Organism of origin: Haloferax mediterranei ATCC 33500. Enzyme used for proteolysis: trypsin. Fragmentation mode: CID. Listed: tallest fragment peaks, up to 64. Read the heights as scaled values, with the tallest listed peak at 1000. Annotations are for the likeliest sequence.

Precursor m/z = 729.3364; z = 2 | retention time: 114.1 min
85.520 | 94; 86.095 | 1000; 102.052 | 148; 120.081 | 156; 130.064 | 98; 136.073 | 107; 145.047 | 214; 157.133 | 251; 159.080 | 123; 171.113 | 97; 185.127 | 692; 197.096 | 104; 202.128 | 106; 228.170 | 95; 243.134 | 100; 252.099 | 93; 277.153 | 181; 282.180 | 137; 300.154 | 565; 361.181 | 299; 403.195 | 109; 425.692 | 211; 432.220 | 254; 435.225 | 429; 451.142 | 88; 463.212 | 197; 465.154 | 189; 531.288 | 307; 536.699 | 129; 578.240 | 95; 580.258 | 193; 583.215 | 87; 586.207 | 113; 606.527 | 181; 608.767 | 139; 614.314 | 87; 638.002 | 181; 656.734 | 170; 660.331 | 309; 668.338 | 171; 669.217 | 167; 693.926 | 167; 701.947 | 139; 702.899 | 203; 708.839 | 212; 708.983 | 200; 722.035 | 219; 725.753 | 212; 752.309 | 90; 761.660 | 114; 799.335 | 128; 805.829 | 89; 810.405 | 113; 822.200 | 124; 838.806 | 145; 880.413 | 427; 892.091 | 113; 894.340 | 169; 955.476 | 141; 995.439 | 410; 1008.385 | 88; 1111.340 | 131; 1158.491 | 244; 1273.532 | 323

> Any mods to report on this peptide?
No modifications to list.

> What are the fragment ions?
y3 +GER	361.18
y4 +A	432.22
y5 +V	531.29
y6 +E	660.33
y8 +GY	880.41
y9 +D	995.44
y10 +Y	1158.49
y11 +D	1273.53
b2 +LA	185.13
b3 +D	300.15
b4 +Y	463.21
b5 +D	578.24
y7-H2O++	403.20
a2	157.13
a4	435.23
internal VA	171.11
internal DYDG	451.14
imm L/I	86.10
imm Y	136.07

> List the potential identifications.
LADYDGYEVAGER (0.99)